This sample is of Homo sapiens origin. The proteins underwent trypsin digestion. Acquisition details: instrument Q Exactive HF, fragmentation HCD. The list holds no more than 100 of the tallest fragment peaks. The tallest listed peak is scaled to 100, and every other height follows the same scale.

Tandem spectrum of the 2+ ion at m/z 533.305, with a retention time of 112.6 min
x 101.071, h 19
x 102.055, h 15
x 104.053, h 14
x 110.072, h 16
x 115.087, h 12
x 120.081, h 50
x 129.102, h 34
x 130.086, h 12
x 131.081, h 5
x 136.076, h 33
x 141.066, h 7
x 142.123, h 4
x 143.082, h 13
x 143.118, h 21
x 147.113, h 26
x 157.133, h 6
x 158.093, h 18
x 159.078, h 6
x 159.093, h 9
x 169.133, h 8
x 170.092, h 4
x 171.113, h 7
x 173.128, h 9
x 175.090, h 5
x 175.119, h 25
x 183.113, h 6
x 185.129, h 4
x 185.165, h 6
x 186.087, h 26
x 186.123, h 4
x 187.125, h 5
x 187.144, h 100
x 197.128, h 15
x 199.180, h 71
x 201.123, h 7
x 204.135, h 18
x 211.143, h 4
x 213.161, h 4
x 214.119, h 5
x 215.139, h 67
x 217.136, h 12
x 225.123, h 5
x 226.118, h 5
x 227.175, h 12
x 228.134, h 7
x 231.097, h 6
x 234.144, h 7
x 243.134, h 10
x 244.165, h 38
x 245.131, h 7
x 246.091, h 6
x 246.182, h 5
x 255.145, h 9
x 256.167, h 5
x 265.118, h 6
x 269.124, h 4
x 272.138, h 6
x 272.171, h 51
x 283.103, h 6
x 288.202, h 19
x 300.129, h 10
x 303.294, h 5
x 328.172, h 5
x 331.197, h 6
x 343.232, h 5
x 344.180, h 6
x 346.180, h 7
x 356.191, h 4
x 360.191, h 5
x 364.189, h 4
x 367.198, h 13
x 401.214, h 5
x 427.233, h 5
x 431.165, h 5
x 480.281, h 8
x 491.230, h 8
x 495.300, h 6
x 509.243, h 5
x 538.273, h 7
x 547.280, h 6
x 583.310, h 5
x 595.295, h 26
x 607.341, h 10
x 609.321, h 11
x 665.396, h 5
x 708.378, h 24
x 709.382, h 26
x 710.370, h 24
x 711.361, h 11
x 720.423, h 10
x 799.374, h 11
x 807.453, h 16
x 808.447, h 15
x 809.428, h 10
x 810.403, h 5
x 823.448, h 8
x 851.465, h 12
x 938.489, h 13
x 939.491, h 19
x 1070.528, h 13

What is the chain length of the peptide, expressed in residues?
Number of residues: 9.

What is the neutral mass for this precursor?
In daltons, 1064.595, from (m/z − 1.00728) × 2.

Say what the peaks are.
104.05 Imm-M
129.10 y1-18
130.09 y1-17
136.08 Imm-Y
147.11 y1
187.14 a2
197.13 b2-18
215.14 b2
244.17 y2
328.17 b3-18
343.23 y3
346.18 b3
360.19 int. YVP
364.19 int. TYV
509.24 int. MITY
607.34 y5
720.42 y6
851.47 y7

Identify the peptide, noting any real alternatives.
TLMITYVPK - near certain

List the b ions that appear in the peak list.
b2 and b3.

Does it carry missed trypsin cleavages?
It has none.

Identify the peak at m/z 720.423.
The identity of the m/z 720.423 peak is y6: the last 6 residues (ITYVPK), charge 1+.

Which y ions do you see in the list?
y1, y2, y3, y5, y6 and y7.